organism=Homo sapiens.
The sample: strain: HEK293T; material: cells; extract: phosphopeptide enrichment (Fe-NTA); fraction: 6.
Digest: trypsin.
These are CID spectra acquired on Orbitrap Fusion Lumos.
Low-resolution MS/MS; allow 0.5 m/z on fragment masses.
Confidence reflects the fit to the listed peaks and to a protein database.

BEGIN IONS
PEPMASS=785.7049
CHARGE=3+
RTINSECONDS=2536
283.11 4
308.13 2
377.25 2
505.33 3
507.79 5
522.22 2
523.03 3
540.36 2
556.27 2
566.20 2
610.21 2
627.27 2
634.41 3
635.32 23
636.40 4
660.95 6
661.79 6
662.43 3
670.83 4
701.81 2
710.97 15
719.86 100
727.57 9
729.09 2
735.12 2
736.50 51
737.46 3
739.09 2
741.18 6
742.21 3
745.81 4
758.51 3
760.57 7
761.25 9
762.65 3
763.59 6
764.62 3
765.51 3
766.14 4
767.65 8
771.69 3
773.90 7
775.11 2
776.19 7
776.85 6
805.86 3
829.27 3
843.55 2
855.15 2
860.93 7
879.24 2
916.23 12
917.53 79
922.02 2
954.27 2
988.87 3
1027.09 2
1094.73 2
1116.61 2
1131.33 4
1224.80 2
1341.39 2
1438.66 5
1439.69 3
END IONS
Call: (tmt)-EYIPGQPPLSQSSDSS(ph)PTR [85%] or (tmt)-EYIPGQPPLSQSSDSSPT(ph)R [10%]
Same sequence; the site is what is uncertain.
Mods: a TMT 6/10/11-plex tag on the N-terminus and phosphorylation on S16
Elemental formula: C95[13C]4H157N25[15N]O38P
Error: -2.8 ppm
Explained intensity: 56%
Protein's organism: Homo sapiens
Neutral mass: 2354.093 Da
Identified fragments (top candidate): y(4) at 540.36 | y(10)++ at 566.20 | y(5) at 627.27 | b(3) at 635.32 | b(3) isotope at 636.40 | y(13)-H3PO4++ at 670.83 | y(13)-H2O++ at 710.97 | y(13)++ at 719.86 | a(5) at 761.25 | y(7) at 829.27 | y(16)++ at 860.93 | y(8) at 916.23 | b(6) or y(17)++ at 917.53 | y(10) at 1131.33 | y(12) at 1341.39 | y(13) at 1438.66